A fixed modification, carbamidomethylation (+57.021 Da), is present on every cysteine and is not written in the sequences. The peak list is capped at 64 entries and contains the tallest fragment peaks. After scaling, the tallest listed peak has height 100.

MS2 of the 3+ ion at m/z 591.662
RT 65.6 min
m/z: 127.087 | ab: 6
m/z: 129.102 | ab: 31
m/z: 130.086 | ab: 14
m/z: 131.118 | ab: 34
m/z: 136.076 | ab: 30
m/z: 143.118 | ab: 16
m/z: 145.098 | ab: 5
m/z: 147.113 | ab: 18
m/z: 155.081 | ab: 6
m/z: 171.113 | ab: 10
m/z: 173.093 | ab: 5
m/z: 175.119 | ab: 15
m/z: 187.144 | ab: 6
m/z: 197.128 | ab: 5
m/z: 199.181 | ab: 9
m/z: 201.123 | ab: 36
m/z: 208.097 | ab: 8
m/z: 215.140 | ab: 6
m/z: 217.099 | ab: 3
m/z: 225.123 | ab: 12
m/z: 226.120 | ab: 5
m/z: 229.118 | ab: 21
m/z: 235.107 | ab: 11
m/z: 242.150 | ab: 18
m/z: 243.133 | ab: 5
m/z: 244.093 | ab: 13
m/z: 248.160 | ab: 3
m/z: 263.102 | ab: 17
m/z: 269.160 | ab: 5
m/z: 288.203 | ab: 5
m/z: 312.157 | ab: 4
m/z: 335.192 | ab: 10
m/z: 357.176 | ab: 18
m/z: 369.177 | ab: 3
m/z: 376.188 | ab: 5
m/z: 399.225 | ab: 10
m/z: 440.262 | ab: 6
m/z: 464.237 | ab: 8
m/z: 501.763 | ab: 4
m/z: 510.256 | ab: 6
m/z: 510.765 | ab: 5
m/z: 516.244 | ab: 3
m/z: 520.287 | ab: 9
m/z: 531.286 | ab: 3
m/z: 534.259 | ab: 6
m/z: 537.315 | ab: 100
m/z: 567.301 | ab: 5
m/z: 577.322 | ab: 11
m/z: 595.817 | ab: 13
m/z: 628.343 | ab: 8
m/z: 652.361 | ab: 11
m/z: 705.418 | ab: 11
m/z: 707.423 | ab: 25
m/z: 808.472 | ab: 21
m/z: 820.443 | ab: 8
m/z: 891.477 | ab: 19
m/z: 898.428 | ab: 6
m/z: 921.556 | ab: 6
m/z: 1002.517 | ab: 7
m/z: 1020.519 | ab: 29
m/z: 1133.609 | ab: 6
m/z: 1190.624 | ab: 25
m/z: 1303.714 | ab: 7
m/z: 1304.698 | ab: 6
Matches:
1) LQDILGIEADKLESTK | very strong
Modifications: none | Theoretical neutral mass: 1771.9567 Da | Explained intensity: 38% | Cleavages seen: 14 of 15 | From protein: Poly [ADP-ribose] polymerase (DPMN_097140, A0A9D4R635) | Taxon: Dreissena polymorpha
Marked peaks:
147.113 → y1
248.160 → y2
335.192 → y3
464.237 → y4
577.322 → y5
705.418 → y6
820.443 → y7
891.477 → y8
1020.519 → y9
510.765 → y9^2+
1133.609 → y10
567.301 → y10^2+
1190.624 → y11
595.817 → y11^2+
1303.714 → y12
652.361 → y12^2+
242.150 → b2
357.176 → b3
129.102 → y1-H2O
130.086 → y1-NH3
1002.517 → y9-H2O
501.763 → y9-H2O^2+
225.123 → b2-NH3
399.225 → internal DILG
Probably co-isolated: FDLTGIPPAPR (2+, m/z 592.33): y1 175.119, b2 263.102, b3 376.188, y4 440.262, b5 534.259, y5 537.315, y7 707.423, y8 808.472, y9 921.556

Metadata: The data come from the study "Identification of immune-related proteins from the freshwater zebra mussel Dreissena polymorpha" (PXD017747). The origin of the sample is Dreissena polymorpha. enzyme=trypsin. The instrument used was Q Exactive HF.